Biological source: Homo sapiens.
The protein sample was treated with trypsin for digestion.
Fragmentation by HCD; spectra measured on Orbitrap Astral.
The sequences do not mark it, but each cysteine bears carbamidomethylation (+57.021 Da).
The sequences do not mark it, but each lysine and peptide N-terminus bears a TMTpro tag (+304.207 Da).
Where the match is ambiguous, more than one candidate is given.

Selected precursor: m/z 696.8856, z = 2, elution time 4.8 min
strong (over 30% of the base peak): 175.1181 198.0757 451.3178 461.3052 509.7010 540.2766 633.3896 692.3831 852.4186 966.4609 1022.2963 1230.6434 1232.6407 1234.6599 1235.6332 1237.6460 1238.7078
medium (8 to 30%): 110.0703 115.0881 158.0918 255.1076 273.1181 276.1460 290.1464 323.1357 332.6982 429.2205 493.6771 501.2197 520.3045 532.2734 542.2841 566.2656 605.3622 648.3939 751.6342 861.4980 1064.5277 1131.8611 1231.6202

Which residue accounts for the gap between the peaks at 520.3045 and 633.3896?
The gap comes to 113.0851. The residue that fits is leucine or isoleucine (L/I), residue mass 113.0841.

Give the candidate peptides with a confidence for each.
QSLVELEDR
Est. probability: 0.99

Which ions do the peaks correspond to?
158.0918 → y1-17
175.1181 → y1
273.1181 → y2-17
290.1464 → y2
520.3045 → b2
532.2734 → y4
633.3896 → b3
861.4980 → b5